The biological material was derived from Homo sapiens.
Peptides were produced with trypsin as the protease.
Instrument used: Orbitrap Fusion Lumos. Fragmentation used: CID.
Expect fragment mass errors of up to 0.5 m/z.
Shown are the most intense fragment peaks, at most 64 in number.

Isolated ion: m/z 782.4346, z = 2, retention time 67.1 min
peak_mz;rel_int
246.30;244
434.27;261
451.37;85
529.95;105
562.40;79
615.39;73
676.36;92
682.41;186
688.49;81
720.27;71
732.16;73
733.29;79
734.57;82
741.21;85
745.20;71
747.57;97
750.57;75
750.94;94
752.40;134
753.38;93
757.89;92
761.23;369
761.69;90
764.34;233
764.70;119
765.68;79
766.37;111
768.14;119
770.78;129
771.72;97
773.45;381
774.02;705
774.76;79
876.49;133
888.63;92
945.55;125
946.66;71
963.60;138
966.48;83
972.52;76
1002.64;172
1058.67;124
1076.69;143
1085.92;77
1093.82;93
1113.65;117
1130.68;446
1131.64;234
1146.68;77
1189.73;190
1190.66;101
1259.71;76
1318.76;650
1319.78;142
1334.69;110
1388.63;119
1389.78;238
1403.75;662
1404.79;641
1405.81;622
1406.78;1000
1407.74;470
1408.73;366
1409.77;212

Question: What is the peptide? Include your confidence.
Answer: {"[TMTpro]-EQNSLSLLEAR": "99%"}

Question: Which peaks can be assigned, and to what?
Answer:
ion	m/z
y2	246.30
y6	688.49
y8	888.63
y9	1002.64
y10	1130.68
b1	434.27
b2	562.40
b3	676.36
b5	876.49
b6	963.60
b7	1076.69
b8	1189.73
b9	1318.76
b10	1389.78
y10-NH3	1113.65
b6-H2O	945.55
b7-H2O	1058.67
p-H2O++	773.45
y10 M+1	1131.64
b8 M+1	1190.66
b9 M+1	1319.78

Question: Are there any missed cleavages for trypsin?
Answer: None present.

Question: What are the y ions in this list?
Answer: y2, y6, y8, y9 and y10.